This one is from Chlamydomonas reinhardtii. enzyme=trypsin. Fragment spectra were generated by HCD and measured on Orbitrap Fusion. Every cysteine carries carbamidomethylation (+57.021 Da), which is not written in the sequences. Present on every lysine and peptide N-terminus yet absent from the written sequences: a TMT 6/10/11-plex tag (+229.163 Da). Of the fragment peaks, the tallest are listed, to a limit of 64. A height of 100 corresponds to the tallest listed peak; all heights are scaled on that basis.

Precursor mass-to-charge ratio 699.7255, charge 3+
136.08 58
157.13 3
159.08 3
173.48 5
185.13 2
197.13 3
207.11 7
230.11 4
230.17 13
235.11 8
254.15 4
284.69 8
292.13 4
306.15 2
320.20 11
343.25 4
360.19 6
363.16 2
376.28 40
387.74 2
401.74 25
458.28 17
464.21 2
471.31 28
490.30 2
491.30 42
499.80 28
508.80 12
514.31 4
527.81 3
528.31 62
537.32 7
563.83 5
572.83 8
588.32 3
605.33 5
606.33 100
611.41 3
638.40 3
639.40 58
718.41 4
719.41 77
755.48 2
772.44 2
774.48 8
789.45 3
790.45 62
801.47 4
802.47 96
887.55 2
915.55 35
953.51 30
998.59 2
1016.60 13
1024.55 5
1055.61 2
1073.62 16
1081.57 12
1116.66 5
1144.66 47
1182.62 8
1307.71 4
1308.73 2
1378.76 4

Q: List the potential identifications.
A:
  IQPAYLTGAYAIDDK [near certain, 99%]

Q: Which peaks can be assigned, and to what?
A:
376.28  y1
491.30  y2
606.33  y3
719.41  y4
790.45  y5
953.51  y6
1024.55  y7
1081.57  y8
1182.62  y9
343.25  b1
471.31  b2
639.40  b4
802.47  b5
915.55  b6
1016.60  b7
1073.62  b8
1144.66  b9
1378.76  b11
588.32  y3-H2O
772.44  y5-H2O
998.59  b7-H2O
1055.61  b8-H2O
774.48  a5
887.55  a6
1116.66  a9
157.13  internal-AI-CO
159.08  internal-TG
185.13  internal-AI
207.11  internal-AY-CO
230.11  internal-TGA
235.11  internal-AY
292.13  internal-GAY
306.15  internal-AYA
363.16  internal-GAYA
136.08  immonium Y
230.17  tag ion

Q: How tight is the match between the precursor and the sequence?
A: Theoretical m/z 699.7259; mass error -0.6 ppm.

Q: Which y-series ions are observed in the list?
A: y1, y2, y3, y4, y5, y6, y7, y8 and y9.

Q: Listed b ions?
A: b1, b2, b4, b5, b6, b7, b8, b9 and b11.

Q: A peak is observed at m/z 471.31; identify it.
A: m/z: 471.31 | Ion: b2 | Description: the first 2 residues (IQ), charge 1+